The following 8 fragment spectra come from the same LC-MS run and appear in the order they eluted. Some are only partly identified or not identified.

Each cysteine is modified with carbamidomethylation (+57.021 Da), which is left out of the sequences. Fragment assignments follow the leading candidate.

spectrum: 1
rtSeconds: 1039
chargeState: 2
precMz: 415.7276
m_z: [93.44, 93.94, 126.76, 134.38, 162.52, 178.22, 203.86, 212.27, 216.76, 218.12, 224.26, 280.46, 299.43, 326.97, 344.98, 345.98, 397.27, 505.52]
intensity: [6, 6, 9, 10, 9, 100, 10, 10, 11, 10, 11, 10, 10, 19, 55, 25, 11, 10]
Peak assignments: none
Best hit: unassigned

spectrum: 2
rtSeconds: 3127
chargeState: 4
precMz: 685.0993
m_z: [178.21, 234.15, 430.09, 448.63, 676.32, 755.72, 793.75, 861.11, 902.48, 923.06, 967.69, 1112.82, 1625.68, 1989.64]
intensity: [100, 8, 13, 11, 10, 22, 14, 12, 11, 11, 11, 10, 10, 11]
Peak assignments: none
Best hit: not identified

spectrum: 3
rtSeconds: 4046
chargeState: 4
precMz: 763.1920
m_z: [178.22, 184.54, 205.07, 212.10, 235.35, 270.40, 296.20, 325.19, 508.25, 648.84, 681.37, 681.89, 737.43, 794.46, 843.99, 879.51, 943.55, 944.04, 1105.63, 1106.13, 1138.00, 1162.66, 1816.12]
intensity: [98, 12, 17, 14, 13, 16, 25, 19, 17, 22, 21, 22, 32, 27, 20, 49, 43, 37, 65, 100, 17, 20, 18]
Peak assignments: none
Best hit: unidentified

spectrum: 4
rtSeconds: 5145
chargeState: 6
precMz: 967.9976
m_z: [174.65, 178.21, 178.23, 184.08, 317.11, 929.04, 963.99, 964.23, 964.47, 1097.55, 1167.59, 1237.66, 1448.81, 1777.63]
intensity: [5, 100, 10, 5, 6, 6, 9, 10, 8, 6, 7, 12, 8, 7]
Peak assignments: none
Best hit: no reliable match

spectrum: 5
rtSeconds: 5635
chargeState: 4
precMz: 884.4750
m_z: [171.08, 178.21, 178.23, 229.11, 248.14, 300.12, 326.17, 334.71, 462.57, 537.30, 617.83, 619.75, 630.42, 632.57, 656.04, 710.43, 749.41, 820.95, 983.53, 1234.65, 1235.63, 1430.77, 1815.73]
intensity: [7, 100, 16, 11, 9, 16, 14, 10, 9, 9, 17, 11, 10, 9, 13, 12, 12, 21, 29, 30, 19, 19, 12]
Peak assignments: none
Best hit: no confident match

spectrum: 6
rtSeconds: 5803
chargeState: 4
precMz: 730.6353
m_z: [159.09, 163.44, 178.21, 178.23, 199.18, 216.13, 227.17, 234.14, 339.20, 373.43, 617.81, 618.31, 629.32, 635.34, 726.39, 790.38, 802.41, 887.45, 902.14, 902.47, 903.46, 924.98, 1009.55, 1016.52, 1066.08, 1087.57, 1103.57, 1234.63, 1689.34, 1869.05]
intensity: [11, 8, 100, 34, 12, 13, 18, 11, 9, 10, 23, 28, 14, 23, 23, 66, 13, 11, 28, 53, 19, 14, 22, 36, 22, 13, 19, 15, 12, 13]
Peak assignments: 234.14 y2, 790.38 y7, 903.46 y8, 1103.57 y10, 902.14 y23³⁺, 216.13 b2, 635.34 b16³⁺, 726.39 prec-NH3⁴⁺, 159.09 imm. W, 902.47 y23³⁺ isotope
Best hit: SKNVGWRLDYFLLSHSLLPALCDSK
Confidence: probable
Molecular formula: C133H207N35O37S
Bonds covered: 6 of 24
Residues the ladder does not order: S1-K2, N3-H15, P19-D23, S24-K25

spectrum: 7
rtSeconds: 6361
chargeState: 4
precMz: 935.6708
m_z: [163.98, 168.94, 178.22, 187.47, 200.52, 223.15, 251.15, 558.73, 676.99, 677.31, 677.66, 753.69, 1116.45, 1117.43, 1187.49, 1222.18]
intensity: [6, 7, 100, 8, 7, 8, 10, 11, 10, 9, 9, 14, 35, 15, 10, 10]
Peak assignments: none
Best hit: not identified

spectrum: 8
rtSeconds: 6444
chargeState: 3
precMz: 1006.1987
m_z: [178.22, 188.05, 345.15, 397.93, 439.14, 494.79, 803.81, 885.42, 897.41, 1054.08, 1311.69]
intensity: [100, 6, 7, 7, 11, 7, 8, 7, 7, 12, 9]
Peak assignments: 1311.69 y12, 897.41 b8
Best hit: VSPSDTFYPIRK(gg)TVVSTLPPCPALEK
Confidence: uncertain

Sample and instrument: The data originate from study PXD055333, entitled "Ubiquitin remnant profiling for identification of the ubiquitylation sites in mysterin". The sample analysed here came from Homo sapiens. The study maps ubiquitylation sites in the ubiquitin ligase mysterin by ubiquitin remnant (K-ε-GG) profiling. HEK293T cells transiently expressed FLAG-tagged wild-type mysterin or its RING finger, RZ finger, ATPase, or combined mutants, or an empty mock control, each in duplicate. Recorded for this sample: strain: HEK293T; material: cells; genotype: mysterin RING finger and RZ finger mutant (H4014N/H4509A) overexpression; extract: K-ε-GG ubiquitin remnant peptide enrichment. Proteins were cut into peptides with trypsin. The spectra come from Orbitrap Fusion Lumos, and fragmentation was by HCD.